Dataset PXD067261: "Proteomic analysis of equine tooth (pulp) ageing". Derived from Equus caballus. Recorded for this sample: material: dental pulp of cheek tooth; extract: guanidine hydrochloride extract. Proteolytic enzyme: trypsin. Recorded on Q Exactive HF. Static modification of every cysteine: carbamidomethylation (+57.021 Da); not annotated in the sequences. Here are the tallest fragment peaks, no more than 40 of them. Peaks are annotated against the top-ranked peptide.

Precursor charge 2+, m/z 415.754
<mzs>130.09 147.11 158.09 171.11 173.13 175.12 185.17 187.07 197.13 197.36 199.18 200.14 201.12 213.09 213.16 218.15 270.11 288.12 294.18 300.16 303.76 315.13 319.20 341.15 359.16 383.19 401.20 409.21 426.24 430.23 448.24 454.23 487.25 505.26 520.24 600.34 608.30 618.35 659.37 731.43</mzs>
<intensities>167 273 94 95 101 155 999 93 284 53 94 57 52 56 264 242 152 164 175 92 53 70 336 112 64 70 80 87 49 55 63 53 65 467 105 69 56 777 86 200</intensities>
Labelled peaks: y1 +K at 147.11, y2 +A at 218.15, y3 +T at 319.20, y4 +E at 448.24, y5 +G at 505.26, y6 +L at 618.35, y7 +L at 731.43, b2 +VL at 213.16, y1-NH3 at 130.09, y2-H2O at 200.14, y2-NH3 at 201.12, y4-H2O at 430.23, y5-H2O at 487.25, y6-H2O at 600.34, a2 at 185.17, int LG at 171.11, int GE at 187.07, int GET-H2O at 270.11, int GET at 288.12, int LGE at 300.16, int GETA at 359.16, int LGET at 401.20
Best candidate: VLLGETAK
How sure: high
Chemical formula: C37H67N9O12
Explained intensity: 73%
Backbone bonds with an ion: 7 of 7
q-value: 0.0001
Protein match: Ribosomal protein S11 (RPS11, F7DU34)
Neutral mass: 829.493 Da